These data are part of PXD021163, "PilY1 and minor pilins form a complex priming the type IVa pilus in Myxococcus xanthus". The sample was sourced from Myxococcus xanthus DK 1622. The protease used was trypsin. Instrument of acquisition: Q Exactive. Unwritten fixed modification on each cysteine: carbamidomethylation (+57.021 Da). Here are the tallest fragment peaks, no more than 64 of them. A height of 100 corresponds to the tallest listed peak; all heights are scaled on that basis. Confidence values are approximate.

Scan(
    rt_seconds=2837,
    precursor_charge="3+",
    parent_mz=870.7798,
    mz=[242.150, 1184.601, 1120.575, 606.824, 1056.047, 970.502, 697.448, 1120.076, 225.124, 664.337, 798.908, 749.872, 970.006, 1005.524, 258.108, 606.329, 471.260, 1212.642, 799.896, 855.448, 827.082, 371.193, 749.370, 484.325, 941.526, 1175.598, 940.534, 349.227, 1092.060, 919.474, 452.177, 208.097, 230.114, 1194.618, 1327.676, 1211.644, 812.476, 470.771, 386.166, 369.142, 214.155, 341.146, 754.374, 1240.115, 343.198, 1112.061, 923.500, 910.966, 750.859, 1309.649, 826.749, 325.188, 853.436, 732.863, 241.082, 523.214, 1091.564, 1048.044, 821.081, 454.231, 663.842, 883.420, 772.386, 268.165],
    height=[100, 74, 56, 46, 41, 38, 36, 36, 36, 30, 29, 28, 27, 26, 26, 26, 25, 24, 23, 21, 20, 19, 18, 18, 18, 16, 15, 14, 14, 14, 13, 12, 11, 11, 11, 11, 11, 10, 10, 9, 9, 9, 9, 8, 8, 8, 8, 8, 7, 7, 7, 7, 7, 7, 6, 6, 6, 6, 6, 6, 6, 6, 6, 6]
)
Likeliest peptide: IQEGATATQIVGNDGVDENGRPIVR with an M+1 precursor
Reliability: 90%
Modified residues: none; Intensity explained: 74%; Backbone bonds with an ion: 15 of 24; Precursor neutral mass: 2609.318 Da (M+1 peak); Order not shown by the fragments: I1-Q2, G12-N13, G15-D17, E18-N19, G20-R21, P22-R25
Fragment ions:
- b2+, 242.150
- y23++, 1184.601
- y22++ 13C, 1120.575
- y20++, 1056.047
- y18++ 13C, 970.502
- y6+, 697.448
- y22++, 1120.076
- b2-NH3+, 225.124
- y15++, 798.908
- y14++ 13C, 749.872
- y18++, 970.006
- y19++, 1005.524
- int. QE, 258.108
- y11++, 606.329
- y11+ 13C, 1212.642
- y16++, 855.448
- b3+, 371.193
- y14++, 749.370
- y4+, 484.325
- y23-H2O++, 1175.598
- y8+, 940.534
- y6++, 349.227
- y21++ 13C, 1092.060
- y17++, 919.474
- int. TQ, 230.114
- y11-NH3+, 1194.618
- y11+, 1211.644
- y8++, 470.771
- int. QEGA, 386.166
- a2+, 214.155
- b8-H2O+, 754.374
- y24-NH3++, 1240.115
- a3+, 343.198
- y8-NH3+, 923.500
- y17-NH3++, 910.966
- y12-NH3+, 1309.649
- y21++, 1091.564
- y12++, 663.842
- b9-NH3+, 883.420
- b8+, 772.386